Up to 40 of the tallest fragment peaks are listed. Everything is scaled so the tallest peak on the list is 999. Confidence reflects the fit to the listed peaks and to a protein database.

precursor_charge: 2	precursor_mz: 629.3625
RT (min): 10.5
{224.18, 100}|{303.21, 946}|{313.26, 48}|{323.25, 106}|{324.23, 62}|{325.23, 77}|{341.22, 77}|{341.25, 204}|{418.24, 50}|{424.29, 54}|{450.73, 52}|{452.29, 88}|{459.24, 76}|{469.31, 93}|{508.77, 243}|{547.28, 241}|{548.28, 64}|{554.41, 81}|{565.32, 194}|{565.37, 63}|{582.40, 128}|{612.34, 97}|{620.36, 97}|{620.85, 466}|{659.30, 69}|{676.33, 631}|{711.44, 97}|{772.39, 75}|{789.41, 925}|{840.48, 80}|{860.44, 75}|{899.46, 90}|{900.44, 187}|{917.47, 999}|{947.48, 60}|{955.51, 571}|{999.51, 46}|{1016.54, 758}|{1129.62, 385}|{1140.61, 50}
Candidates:
1. KLVQLEEDKR - 0.99
Monoisotopic mass: 1256.7089 Da
Cleavages seen: 8 of 9
Precursor neutral mass: 1256.710 Da
Order taken from the database: K9-R10
Annotated peaks: 224.18 is b2-H2O, 303.21 is y2, 313.26 is a3, 323.25 is b3-H2O, 324.23 is b3-NH3, 341.22 is internal LVQ, 341.25 is b3, 418.24 is y3, 450.73 is y7-NH3^2, 452.29 is b4-NH3, 459.24 is y7^2, 469.31 is b4, 508.77 is y8^2, 547.28 is y4, 554.41 is a5, 565.32 is y9^2, 565.37 is b5-NH3, 582.40 is b5, 620.36 is precursor-H2O^2, 620.85 is precursor-NH3^2, 659.30 is y5-NH3, 676.33 is y5, 711.44 is b6, 772.39 is y6-NH3, 789.41 is y6, 840.48 is b7, 899.46 is y7-H2O, 900.44 is y7-NH3, 917.47 is y7, 955.51 is b8, 999.51 is y8-NH3, 1016.54 is y8, 1129.62 is y9

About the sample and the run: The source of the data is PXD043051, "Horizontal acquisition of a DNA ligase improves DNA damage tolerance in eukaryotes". Species of origin: Adineta vaga. Recorded for this sample: material: whole animal soluble protein extract. Protease for the digest: trypsin. Measurements were performed with timsTOF Pro as the instrument.